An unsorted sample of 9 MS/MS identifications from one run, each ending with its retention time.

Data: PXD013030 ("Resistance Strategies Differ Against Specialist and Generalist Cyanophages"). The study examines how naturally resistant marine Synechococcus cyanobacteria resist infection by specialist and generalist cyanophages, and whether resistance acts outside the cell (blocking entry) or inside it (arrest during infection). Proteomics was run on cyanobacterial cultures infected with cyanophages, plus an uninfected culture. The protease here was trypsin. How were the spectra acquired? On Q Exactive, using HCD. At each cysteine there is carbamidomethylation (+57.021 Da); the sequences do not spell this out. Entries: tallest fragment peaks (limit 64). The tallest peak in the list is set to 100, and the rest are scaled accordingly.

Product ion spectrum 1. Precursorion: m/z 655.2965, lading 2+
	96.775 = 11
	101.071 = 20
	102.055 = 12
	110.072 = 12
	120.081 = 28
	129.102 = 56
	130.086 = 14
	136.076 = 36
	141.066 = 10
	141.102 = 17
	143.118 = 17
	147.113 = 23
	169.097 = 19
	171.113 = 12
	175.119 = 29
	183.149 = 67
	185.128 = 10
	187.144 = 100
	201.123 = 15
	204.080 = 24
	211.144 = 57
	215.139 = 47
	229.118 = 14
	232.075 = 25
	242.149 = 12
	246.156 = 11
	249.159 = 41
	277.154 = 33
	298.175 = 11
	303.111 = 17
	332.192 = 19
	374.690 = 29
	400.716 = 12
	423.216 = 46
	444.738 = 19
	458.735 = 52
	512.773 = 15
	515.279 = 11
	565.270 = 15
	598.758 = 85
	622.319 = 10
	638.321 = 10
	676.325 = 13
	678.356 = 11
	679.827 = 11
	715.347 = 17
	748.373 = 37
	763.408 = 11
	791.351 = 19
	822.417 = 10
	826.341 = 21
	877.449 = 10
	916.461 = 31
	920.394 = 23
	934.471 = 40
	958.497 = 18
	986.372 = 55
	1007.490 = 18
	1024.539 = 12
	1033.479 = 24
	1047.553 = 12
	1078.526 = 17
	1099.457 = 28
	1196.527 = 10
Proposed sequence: LPLCAEMCSTK
Confidence: 0.90
Competing matches: n/a
Peak labels: 102.055 -> imm(E) | 129.102 -> y1-H2O | 130.086 -> y1-NH3 | 147.113 -> y1 | 183.149 -> a2 | 211.144 -> b2 | 598.758 -> y10++ | 826.341 -> y7 | 986.372 -> y8 | 1099.457 -> y9
RT: 113.5 min

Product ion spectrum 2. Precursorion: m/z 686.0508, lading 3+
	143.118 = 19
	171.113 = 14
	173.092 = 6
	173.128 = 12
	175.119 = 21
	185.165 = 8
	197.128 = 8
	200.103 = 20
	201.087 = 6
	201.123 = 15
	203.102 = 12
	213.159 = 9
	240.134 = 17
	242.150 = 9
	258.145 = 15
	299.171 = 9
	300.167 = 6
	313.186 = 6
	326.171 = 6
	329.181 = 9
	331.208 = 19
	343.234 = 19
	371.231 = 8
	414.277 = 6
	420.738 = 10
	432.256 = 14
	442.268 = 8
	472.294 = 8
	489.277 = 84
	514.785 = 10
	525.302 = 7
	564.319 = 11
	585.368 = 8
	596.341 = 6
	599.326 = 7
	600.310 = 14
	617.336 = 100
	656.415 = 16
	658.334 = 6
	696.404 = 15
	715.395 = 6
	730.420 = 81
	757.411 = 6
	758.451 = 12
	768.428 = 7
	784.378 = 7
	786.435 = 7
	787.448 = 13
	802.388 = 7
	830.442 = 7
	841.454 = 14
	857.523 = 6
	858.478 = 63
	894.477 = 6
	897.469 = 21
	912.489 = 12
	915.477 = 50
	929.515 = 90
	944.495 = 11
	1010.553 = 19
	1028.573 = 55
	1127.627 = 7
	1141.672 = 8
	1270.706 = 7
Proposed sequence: LSGIATATAELVAQLQGTGVR
Confidence: 0.99
Competing matches: n/a
Peak labels: 143.118 -> internal GI-CO | 171.113 -> internal GI | 173.092 -> internal AT | 173.128 -> a2 | 175.119 -> y1 | 185.165 -> internal LV-CO | 200.103 -> internal AQ | 201.087 -> internal AE | 201.123 -> b2 | 213.159 -> internal LV | 240.134 -> b3-H2O | 242.150 -> internal QL | 258.145 -> b3 | 299.171 -> internal VAQ | 300.167 -> y6-H2O++ | 313.186 -> internal AQL | 329.181 -> internal SGIA | 331.208 -> y3 | 343.234 -> a4 | 371.231 -> b4 | 420.738 -> y8-H2O++ | 432.256 -> y4 | 442.268 -> b5 | 489.277 -> y5 | 525.302 -> b6-H2O | 596.341 -> b7-H2O | 599.326 -> y6-H2O | 600.310 -> y6-NH3 | 617.336 -> y6 | 715.395 -> b8 | 730.420 -> y7 | 768.428 -> b9-H2O | 786.435 -> b9 | 841.454 -> y8-NH3 | 858.478 -> y8 | 897.469 -> b10-H2O | 912.489 -> y9-NH3 | 915.477 -> b10 | 929.515 -> y9 | 1010.553 -> b11-H2O | 1028.573 -> parent++ | 1127.627 -> b12 | 1141.672 -> y11 | 1270.706 -> y12
RT: 225.1 min

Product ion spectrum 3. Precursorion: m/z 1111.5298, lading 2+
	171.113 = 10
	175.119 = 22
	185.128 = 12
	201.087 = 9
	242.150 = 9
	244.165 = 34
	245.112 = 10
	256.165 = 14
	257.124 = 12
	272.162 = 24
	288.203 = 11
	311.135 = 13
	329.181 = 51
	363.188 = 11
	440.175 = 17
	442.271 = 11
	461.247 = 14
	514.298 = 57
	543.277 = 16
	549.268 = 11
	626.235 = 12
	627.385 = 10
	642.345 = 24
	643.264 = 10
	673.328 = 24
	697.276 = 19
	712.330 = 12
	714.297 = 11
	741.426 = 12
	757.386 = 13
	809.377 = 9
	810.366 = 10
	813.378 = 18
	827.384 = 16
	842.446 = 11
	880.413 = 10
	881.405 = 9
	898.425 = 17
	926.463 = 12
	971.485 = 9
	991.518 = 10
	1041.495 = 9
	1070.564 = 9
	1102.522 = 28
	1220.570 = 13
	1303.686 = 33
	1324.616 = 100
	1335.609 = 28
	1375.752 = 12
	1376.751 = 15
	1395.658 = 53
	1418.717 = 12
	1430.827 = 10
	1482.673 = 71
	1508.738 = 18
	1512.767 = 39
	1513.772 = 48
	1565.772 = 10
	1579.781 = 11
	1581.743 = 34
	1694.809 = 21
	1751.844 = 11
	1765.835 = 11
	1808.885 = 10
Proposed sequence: QGAAEADALAPWDITYWSEK
Confidence: 0.90
Competing matches: n/a
Peak labels: 256.165 -> internal ALA | 257.124 -> b3 | 311.135 -> b4-NH3 | 363.188 -> y3 | 440.175 -> b5-NH3 | 549.268 -> y4 | 626.235 -> b7-NH3 | 643.264 -> b7 | 697.276 -> b8-NH3 | 712.330 -> y5 | 714.297 -> b8 | 809.377 -> b9-H2O | 810.366 -> b9-NH3 | 813.378 -> y6 | 827.384 -> b9 | 880.413 -> b10-H2O | 881.405 -> b10-NH3 | 898.425 -> b10 | 926.463 -> y7 | 1041.495 -> y8 | 1102.522 -> parent-H2O++ | 1324.616 -> y10 | 1395.658 -> y11 | 1508.738 -> y12 | 1579.781 -> y13 | 1694.809 -> y14 | 1765.835 -> y15
Further peaks fit a co-eluting peptide: VVDTGGLVFDDDSEFLPEIR, charge 2, m/z 1112.05; its peaks: 175.119 -> y1 | 288.203 -> y2 | 514.298 -> y4 | 627.385 -> y5 | 642.345 -> b7 | 1335.609 -> y11 | 1482.673 -> y12 | 1581.743 -> y13 | 1751.844 -> y15
RT: 213.7 min

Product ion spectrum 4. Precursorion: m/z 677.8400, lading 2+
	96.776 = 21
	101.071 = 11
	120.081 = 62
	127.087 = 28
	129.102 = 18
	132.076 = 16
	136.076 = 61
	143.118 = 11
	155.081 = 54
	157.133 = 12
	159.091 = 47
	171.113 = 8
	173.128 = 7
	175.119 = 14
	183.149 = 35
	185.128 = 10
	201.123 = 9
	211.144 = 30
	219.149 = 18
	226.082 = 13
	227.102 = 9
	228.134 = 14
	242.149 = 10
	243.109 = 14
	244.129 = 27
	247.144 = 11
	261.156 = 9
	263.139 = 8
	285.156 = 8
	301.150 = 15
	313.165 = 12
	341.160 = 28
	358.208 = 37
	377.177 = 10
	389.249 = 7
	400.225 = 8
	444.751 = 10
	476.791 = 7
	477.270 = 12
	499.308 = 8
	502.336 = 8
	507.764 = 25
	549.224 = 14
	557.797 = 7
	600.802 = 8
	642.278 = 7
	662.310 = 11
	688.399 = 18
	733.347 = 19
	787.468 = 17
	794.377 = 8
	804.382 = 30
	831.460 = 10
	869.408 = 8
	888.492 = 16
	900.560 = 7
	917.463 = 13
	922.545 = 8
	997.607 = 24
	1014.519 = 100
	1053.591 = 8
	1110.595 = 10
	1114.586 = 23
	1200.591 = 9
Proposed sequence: GPWPIAALGDSDR
Confidence: 0.99
Competing matches: n/a
Peak labels: 127.087 -> a2 | 155.081 -> b2 | 159.091 -> imm(W) | 175.119 -> y1 | 242.149 -> internal ALG | 313.165 -> a3 | 341.160 -> b3 | 377.177 -> y3 | 507.764 -> y10++ | 549.224 -> y5 | 600.802 -> y11++ | 662.310 -> y6 | 733.347 -> y7 | 804.382 -> y8 | 917.463 -> y9 | 1014.519 -> y10 | 1200.591 -> y11
RT: 169.9 min

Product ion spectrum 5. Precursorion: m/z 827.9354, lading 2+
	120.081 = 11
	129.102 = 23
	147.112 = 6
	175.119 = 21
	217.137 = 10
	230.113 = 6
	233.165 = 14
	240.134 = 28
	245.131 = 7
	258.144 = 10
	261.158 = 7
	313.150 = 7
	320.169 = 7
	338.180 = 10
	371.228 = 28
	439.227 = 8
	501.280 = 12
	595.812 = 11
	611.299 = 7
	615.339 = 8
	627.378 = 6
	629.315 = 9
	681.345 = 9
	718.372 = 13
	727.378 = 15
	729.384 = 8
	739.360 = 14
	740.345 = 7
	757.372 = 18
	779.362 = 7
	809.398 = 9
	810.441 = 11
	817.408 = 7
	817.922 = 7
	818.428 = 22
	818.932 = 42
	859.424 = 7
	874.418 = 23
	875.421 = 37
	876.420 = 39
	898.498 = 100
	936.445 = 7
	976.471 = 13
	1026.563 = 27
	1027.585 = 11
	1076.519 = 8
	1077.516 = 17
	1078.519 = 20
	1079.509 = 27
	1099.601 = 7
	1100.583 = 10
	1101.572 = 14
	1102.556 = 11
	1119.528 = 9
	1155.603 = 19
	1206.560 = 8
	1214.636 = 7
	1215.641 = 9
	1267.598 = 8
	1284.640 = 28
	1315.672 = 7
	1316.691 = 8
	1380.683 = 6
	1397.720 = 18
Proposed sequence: EKIEEQPSSPELIR
Confidence: 0.99
Competing matches: n/a
Peak labels: 175.119 -> y1 | 240.134 -> b2-H2O | 258.144 -> b2 | 313.150 -> internal QPS | 371.228 -> b3 | 611.299 -> b5-H2O | 627.378 -> y5 | 629.315 -> b5 | 739.360 -> b6-H2O | 740.345 -> b6-NH3 | 757.372 -> b6 | 818.932 -> parent-H2O++ | 898.498 -> y8 | 1026.563 -> y9 | 1155.603 -> y10 | 1267.598 -> y11-NH3 | 1284.640 -> y11 | 1380.683 -> y12-NH3 | 1397.720 -> y12
RT: 102.4 min

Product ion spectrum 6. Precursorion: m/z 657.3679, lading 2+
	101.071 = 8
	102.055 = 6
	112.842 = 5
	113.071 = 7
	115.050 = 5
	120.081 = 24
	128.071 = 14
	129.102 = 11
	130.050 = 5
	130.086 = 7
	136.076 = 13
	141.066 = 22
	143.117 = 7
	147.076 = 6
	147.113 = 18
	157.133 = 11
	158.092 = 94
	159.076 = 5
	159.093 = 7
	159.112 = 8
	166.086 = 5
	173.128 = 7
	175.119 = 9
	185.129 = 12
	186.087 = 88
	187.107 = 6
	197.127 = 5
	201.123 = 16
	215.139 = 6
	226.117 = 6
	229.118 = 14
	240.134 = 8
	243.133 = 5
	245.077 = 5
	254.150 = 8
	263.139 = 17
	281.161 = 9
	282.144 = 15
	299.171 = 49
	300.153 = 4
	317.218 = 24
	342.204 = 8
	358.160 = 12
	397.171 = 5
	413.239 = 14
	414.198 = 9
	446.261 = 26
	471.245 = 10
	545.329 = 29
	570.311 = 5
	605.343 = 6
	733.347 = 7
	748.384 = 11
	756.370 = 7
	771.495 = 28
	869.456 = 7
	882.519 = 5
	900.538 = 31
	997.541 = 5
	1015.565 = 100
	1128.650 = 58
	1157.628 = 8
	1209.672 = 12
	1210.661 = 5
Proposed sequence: NALDELLVEGIK
Confidence: 0.99
Competing matches: n/a
Peak labels: 102.055 -> imm(E) | 129.102 -> y1-H2O | 130.086 -> y1-NH3 | 147.113 -> y1 | 157.133 -> internal AL-CO | 158.092 -> a2 | 185.129 -> internal AL | 186.087 -> b2 | 201.123 -> internal LD-CO | 215.139 -> internal EL-CO | 229.118 -> internal LD | 243.133 -> internal EL | 245.077 -> internal DE | 281.161 -> b3-H2O | 282.144 -> b3-NH3 | 299.171 -> b3 | 300.153 -> internal ALD | 317.218 -> y3 | 342.204 -> internal LVE | 358.160 -> internal LDE | 397.171 -> b4-NH3 | 414.198 -> b4 | 446.261 -> y4 | 471.245 -> internal LDEL | 545.329 -> y5 | 771.495 -> y7 | 900.538 -> y8 | 1015.565 -> y9 | 1128.650 -> y10
RT: 200.2 min

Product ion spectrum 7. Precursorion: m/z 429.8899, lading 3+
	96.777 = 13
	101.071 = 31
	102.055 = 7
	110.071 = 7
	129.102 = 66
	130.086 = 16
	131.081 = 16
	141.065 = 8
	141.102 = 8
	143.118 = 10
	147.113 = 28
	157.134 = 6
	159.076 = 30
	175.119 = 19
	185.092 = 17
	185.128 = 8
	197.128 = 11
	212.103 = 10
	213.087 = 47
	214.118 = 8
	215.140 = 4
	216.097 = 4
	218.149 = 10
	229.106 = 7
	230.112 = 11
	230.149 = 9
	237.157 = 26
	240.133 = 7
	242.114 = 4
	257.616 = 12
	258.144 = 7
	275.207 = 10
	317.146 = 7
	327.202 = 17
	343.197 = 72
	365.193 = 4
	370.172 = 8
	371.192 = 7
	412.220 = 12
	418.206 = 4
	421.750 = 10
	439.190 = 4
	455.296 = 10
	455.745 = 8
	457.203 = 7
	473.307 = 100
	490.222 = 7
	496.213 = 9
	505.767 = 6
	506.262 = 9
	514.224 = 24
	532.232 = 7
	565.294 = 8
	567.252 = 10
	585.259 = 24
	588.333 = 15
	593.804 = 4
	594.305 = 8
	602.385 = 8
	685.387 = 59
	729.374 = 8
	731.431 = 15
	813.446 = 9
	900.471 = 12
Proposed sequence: TGTQSGAPDPTKK
Confidence: 0.99
Competing matches: n/a
Peak labels: 101.071 -> imm(Q) | 129.102 -> y1-H2O | 130.086 -> y1-NH3 | 131.081 -> a2 | 141.065 -> b2-H2O | 147.113 -> y1 | 159.076 -> b2 | 185.092 -> internal PD-CO | 212.103 -> internal TQ-H2O | 213.087 -> internal PD | 216.097 -> internal QS | 230.112 -> internal TQ | 230.149 -> internal TK | 237.157 -> y4++ | 242.114 -> b3-H2O | 275.207 -> y2 | 317.146 -> internal TQS | 327.202 -> internal PTK | 343.197 -> y6++ | 370.172 -> b4-H2O | 455.296 -> y4-H2O | 457.203 -> b5-H2O | 473.307 -> y4 | 505.767 -> y10-H2O++ | 506.262 -> y10-NH3++ | 514.224 -> b6-H2O | 532.232 -> b6 | 565.294 -> y11++ | 585.259 -> b7-H2O | 588.333 -> y5 | 593.804 -> y12++ | 685.387 -> y6 | 813.446 -> y8 | 900.471 -> y9
RT: 43.4 min

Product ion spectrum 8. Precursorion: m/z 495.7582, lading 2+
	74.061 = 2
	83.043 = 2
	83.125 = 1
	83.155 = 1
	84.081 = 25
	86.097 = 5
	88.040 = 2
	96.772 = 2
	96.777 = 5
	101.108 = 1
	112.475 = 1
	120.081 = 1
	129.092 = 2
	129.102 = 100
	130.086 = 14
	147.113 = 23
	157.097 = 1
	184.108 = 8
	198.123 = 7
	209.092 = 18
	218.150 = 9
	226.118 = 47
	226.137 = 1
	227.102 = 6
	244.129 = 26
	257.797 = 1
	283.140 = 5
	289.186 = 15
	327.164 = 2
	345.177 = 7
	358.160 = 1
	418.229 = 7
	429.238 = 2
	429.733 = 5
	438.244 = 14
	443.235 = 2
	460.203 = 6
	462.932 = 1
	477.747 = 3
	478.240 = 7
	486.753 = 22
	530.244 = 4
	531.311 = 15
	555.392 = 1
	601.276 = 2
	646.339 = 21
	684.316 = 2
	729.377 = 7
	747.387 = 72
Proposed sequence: DKTDIEAAK
Confidence: 0.99
Competing matches: n/a
Peak labels: 74.061 -> imm(T) | 84.081 -> imm(K-NH3) | 86.097 -> imm(L/I) | 88.040 -> a1 | 101.108 -> imm(K) | 129.102 -> y1-H2O | 130.086 -> y1-NH3 | 147.113 -> y1 | 218.150 -> y2 | 226.118 -> b2-H2O | 227.102 -> b2-NH3 | 244.129 -> b2 | 289.186 -> y3 | 327.164 -> b3-H2O | 345.177 -> b3 | 358.160 -> internal DIE | 418.229 -> y4 | 429.238 -> y8-H2O++ | 429.733 -> y8-NH3++ | 438.244 -> y8++ | 460.203 -> b4 | 486.753 -> parent-H2O++ | 531.311 -> y5 | 646.339 -> y6 | 684.316 -> b6-H2O | 729.377 -> y7-H2O | 747.387 -> y7
RT: 45.6 min

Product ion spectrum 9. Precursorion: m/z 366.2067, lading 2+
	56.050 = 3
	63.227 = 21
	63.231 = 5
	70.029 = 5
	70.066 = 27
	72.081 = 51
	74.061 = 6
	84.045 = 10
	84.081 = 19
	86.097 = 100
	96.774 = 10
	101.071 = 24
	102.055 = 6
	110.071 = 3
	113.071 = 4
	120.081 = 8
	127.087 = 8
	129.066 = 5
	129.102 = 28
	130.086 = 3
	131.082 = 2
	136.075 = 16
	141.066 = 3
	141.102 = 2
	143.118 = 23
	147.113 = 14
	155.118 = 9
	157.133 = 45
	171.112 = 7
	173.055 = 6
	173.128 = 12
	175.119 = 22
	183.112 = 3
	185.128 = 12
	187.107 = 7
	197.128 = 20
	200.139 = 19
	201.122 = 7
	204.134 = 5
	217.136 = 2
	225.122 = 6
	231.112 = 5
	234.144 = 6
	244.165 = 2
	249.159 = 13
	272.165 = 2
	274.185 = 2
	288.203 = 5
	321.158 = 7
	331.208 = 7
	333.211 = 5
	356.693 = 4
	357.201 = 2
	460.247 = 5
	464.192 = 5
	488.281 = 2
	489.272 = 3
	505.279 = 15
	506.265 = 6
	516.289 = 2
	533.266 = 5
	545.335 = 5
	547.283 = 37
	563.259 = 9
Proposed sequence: ALSEGVR
Confidence: 0.95
Competing matches: n/a
Peak labels: 72.081 -> imm(V) | 84.045 -> imm(E-H2O) | 86.097 -> imm(L/I) | 102.055 -> imm(E) | 157.133 -> a2 | 175.119 -> y1 | 185.128 -> b2 | 244.165 -> a3 | 274.185 -> y2 | 331.208 -> y3 | 357.201 -> parent-H2O++ | 460.247 -> y4 | 547.283 -> y5
RT: 51.8 min